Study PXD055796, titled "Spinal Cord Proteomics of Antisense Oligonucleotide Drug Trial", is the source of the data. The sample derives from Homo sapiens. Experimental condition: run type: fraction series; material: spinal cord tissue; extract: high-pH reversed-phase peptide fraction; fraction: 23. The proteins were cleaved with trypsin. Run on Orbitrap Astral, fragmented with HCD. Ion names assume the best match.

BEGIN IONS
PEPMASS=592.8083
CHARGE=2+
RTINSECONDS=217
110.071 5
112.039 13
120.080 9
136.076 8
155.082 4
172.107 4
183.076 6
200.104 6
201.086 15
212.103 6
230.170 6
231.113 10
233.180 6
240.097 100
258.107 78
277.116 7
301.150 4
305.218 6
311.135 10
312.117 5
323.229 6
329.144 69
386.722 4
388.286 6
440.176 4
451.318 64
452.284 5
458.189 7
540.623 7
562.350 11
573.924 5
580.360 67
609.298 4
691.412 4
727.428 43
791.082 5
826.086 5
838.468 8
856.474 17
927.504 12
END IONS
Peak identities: 451.318 is y1+, 580.360 is y2+, 727.428 is y3+, 856.474 is y4+, 927.504 is y5+, 258.107 is b2+, 329.144 is b3+, 458.189 is b4+, 562.350 is y2-H2O+, 240.097 is b2-H2O+, 311.135 is b3-H2O+, 312.117 is b3-NH3+, 440.176 is b4-H2O+, 301.150 is a3+, 172.107 is QA-CO internal, 183.076 is AE-H2O internal, 200.104 is QA internal, 201.086 is AE internal, 277.116 is EF internal, 120.080 is imm. F
Peptide matches:
* [+42.0106]-SQAEFEK[+304.2071], probability 99%
Elemental formula: C46[13C]7H82N10[15N]2O18
Cleavages seen: 5 of 6
Protein match: Acyl-CoA-binding protein (DBI, P07108)
Location: 2-8
Precursor neutral mass: 1183.602 Da